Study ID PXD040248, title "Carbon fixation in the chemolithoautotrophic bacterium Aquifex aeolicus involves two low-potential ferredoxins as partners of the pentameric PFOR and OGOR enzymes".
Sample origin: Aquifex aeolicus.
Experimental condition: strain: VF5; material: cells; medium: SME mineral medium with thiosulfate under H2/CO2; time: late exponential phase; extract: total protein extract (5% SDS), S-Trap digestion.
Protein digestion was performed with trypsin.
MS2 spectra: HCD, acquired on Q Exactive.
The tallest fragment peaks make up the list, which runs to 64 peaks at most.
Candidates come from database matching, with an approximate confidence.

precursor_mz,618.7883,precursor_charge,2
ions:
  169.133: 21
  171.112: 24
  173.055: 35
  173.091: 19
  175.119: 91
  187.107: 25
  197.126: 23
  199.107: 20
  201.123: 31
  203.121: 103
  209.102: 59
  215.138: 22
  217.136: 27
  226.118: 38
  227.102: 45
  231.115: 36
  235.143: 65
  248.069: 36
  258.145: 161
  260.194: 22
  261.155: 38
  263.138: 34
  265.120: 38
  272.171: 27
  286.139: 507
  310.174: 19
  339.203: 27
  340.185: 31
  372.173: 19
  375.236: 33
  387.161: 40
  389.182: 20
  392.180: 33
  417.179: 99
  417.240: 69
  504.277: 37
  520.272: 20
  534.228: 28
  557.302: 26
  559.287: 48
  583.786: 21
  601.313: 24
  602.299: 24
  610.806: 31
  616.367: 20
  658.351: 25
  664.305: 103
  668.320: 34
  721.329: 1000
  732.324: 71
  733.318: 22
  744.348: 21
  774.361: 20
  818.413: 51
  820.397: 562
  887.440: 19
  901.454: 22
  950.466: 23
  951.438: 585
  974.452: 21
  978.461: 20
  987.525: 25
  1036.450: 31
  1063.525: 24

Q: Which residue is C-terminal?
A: Arginine [R].

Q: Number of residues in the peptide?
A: Number of residues: 11.

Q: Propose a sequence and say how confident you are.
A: DGIMVGC(+57.02)ETVR, firm

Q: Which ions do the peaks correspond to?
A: 171.112: internal GI; 173.055: b2; 175.119: y1; 201.123: internal TV; 203.121: internal MV-CO; 231.115: internal MV; 258.145: a3; 286.139: b3; 375.236: y3; 389.182: a4; 417.179: b4; 504.277: y4; 664.305: y5; 721.329: y6; 820.397: y7; 951.438: y8

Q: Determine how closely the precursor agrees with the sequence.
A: Taking 618.7892 as the calculated m/z, the error equals -1.5 ppm.

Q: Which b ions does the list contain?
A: b2, b3 and b4.

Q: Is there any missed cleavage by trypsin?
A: Zero.

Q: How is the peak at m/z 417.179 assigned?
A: m/z 417.179 corresponds to b4, i.e. the first 4 residues (DGIM), charge 1+.